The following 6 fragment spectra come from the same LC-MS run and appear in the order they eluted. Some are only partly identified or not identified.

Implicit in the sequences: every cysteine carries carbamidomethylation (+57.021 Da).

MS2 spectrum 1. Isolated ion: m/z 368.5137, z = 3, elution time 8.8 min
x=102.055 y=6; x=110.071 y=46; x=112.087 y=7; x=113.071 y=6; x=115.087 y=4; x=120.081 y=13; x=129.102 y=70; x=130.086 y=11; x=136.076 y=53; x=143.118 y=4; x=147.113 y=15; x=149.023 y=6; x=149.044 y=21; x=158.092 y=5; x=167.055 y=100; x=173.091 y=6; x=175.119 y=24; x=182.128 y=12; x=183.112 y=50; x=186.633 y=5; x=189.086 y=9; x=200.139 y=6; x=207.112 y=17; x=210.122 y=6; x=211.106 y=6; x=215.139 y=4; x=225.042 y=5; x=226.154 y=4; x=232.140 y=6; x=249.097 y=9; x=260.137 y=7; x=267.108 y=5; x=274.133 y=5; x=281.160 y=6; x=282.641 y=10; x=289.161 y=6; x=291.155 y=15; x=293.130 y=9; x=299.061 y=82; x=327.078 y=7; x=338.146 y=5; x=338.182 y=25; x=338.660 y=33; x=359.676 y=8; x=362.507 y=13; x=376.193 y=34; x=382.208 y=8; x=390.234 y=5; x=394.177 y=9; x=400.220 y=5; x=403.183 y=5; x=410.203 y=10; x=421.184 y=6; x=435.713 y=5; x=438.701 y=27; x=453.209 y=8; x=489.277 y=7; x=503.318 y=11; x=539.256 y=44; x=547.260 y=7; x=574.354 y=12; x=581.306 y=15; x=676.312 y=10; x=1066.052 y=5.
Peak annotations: {"imm(E)": 102.055, "imm(H)": 110.071, "imm(R-NH3)": 112.087, "imm(Y)": 136.076, "y_1-NH3": 158.092, "y_1": 175.119, "a_2": 200.139, "b_2-H2O": 210.122, "b_2-NH3": 211.106, "b_5-H2O^2+": 274.133, "b_3-H2O": 281.160, "y_2": 289.161, "internal AEH": 338.146, "y_5^2+": 338.660, "precursor-H2O^3+": 362.507, "y_3": 376.193, "y_6-H2O^2+": 394.177, "y_6^2+": 403.183, "b_4-H2O": 410.203, "y_7^2+": 438.701, "y_4": 539.256, "b_5-H2O": 547.260, "y_5": 676.312}
What it could be: {"QVAEHYSNR": 0.99}
Precursor neutral mass: 1102.519 Da

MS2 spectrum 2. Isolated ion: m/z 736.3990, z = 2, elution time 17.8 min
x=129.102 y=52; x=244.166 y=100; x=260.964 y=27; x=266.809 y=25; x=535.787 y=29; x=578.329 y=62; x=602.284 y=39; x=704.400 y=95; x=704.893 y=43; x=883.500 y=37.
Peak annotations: {"y_1-H2O": 129.102, "y_2": 244.166, "precursor-CH4SO^2+": 704.400, "y_9": 883.500}
What it could be: {"KM[Oxidation]EALGNAPTAKPK": 0.60}
Precursor neutral mass: 1470.783 Da

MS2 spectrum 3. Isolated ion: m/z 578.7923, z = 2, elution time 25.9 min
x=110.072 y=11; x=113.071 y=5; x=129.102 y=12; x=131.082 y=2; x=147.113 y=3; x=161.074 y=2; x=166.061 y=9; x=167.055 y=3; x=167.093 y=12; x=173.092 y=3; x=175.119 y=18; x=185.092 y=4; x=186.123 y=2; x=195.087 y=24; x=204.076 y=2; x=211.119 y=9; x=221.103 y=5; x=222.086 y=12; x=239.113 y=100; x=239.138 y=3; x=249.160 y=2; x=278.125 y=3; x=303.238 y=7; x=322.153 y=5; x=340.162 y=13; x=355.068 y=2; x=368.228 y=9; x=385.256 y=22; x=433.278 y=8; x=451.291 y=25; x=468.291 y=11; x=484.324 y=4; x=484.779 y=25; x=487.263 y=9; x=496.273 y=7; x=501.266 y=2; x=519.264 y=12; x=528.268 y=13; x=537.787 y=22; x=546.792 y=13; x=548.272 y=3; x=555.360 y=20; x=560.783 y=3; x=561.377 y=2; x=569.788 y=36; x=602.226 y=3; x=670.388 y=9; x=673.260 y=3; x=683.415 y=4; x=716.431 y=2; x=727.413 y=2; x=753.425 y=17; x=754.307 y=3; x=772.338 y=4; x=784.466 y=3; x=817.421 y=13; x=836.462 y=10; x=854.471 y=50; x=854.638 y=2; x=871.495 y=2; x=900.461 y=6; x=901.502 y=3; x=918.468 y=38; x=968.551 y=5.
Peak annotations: {"imm(H)": 110.072, "y_1": 175.119, "a_2": 211.119, "b_2-H2O": 221.103, "b_2": 239.113, "b_3-H2O": 322.153, "b_3": 340.162, "y_3-NH3": 368.228, "y_3": 385.256, "y_4": 484.324, "y_9-H2O^2+": 519.264, "y_9^2+": 528.268, "precursor-CH4SO^2+": 546.792, "y_5": 555.360, "precursor-H2O^2+": 569.788, "b_5": 602.226, "y_6": 670.388, "b_6": 673.260, "y_7-CH4SO": 753.425, "y_7": 817.421, "y_8-CH4SO": 854.471, "y_8-H2O": 900.461, "y_8": 918.468}
What it could be: {"THTM[Oxidation]DAVPLR": 0.99}
Organism: Marchantia polymorpha; Precursor neutral mass: 1155.570 Da

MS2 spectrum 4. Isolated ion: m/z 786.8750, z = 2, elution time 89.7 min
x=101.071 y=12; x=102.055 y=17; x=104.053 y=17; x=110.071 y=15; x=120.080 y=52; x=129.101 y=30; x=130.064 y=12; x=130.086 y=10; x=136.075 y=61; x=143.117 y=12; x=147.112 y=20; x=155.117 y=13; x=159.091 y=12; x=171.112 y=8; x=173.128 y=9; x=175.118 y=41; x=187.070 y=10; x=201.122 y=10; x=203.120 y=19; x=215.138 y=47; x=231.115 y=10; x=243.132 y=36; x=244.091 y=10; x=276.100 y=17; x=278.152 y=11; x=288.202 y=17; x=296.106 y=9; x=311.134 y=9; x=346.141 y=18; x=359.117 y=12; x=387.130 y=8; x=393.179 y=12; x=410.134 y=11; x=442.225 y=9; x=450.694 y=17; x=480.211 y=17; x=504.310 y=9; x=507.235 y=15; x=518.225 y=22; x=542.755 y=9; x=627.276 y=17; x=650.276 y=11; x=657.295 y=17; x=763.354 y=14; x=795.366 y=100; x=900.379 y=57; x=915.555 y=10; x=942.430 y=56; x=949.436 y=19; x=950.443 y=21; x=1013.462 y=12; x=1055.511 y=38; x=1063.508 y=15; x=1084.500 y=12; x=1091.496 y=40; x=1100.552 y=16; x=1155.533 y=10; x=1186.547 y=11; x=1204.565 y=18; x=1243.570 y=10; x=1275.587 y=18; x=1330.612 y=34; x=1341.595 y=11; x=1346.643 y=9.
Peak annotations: {"imm(E)": 102.055, "imm(M)": 104.053, "imm(F)": 120.080, "y_1-H2O": 129.101, "y_1-NH3": 130.086, "y_1": 147.112, "a_2": 215.138, "b_2": 243.132, "internal SGM": 276.100, "y_2": 278.152, "y_3": 393.179, "y_4": 480.211, "b_5": 518.225, "y_5": 627.276, "y_12-NH3^2+": 657.295, "y_7": 795.366, "y_8": 942.430, "y_9": 1055.511, "y_10": 1186.547, "y_11": 1243.570, "y_12": 1330.612}
What it could be: {"LESGMLFPAFSDMK": 0.99}
Precursor neutral mass: 1571.735 Da

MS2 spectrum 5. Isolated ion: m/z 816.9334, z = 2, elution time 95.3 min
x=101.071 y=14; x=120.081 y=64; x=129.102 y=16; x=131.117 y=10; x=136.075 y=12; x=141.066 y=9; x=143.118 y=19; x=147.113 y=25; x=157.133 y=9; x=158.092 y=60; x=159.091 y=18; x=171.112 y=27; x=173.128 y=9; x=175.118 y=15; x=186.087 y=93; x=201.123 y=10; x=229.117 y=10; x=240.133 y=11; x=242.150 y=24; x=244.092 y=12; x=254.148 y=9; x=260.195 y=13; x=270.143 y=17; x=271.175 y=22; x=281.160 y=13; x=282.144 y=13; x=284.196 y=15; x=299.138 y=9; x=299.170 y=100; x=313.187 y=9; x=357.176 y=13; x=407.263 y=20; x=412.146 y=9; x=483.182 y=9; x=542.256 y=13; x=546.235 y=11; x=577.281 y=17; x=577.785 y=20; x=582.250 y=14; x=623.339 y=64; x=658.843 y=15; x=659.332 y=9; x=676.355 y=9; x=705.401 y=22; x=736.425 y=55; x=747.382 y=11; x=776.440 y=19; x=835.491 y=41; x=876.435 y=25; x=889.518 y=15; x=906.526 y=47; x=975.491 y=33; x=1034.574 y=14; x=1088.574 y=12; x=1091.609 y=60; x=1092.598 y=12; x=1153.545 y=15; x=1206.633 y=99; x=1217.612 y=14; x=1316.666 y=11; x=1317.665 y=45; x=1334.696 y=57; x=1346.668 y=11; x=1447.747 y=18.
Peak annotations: {"imm(Q)": 101.071, "imm(F)": 120.081, "y_1-H2O": 129.102, "internal AV-CO": 143.118, "y_1": 147.113, "a_2": 158.092, "internal AV": 171.112, "internal IS-CO": 173.128, "b_2": 186.087, "internal IS": 201.123, "internal LQ": 242.150, "internal QD": 244.092, "y_2": 260.195, "a_3": 271.175, "b_3-H2O": 281.160, "b_3-NH3": 282.144, "internal AVI": 284.196, "b_3": 299.170, "internal ALQ": 313.187, "internal LQD": 357.176, "y_3": 407.263, "b_5": 542.256, "b_6-NH3": 582.250, "y_5": 623.339, "y_12-H2O^2+": 658.843, "y_12-NH3^2+": 659.332, "y_6": 736.425, "y_7": 835.491, "y_8": 906.526, "y_10": 1091.609, "y_11": 1206.633, "y_12-NH3": 1317.665, "y_12": 1334.696}
What it could be: {"NALQDGQAVISEFLK": 0.99}
Precursor neutral mass: 1631.852 Da

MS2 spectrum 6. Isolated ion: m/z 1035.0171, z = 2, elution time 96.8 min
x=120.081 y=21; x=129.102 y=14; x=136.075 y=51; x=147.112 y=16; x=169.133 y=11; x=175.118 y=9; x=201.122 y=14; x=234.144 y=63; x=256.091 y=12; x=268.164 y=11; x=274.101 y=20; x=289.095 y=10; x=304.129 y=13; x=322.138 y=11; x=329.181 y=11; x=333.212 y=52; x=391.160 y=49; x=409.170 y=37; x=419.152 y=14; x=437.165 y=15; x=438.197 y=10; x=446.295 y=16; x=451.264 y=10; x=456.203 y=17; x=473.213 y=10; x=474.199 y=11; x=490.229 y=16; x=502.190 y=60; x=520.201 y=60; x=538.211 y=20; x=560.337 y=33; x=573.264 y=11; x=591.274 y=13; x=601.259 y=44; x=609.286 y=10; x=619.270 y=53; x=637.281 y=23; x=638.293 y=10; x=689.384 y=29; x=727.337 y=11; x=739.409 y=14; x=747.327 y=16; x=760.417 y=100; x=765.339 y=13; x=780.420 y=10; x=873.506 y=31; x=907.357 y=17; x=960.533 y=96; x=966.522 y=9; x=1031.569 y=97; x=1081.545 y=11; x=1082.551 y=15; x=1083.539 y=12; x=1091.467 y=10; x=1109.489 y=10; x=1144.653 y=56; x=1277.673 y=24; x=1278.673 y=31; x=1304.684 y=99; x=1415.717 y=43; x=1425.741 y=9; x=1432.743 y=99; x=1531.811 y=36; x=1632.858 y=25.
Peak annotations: {"y_1-H2O": 129.102, "imm(Y)": 136.075, "y_1": 147.112, "internal TV": 201.122, "y_2": 234.144, "b_3-H2O": 256.091, "b_3": 274.101, "internal QC": 289.095, "internal GYT-H2O": 304.129, "internal GYT": 322.138, "internal TVQ": 329.181, "y_3": 333.212, "a_4": 409.170, "b_4-H2O": 419.152, "b_4": 437.165, "y_4": 446.295, "internal QCLA": 473.213, "b_5-H2O": 520.201, "b_5": 538.211, "y_5": 560.337, "a_6": 609.286, "b_6-H2O": 619.270, "b_6": 637.281, "y_6": 689.384, "b_7-H2O": 747.327, "y_7": 760.417, "b_7": 765.339, "y_8": 873.506, "b_8-H2O": 907.357, "y_9": 960.533, "y_10": 1031.569, "b_10": 1109.489, "y_11": 1144.653, "y_12": 1304.684, "y_13-NH3": 1415.717, "y_13": 1432.743, "y_14": 1531.811, "y_15": 1632.858}
What it could be: {"ESGYTVQCLASIAENIVSK": 0.99}
Precursor neutral mass: 2068.020 Da

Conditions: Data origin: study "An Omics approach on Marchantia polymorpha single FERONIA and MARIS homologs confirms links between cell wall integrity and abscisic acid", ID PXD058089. The sample comes from Marchantia polymorpha. Peptides were generated by digestion with trypsin. For these measurements the instrument was Q Exactive Plus and fragmentation was done by HCD.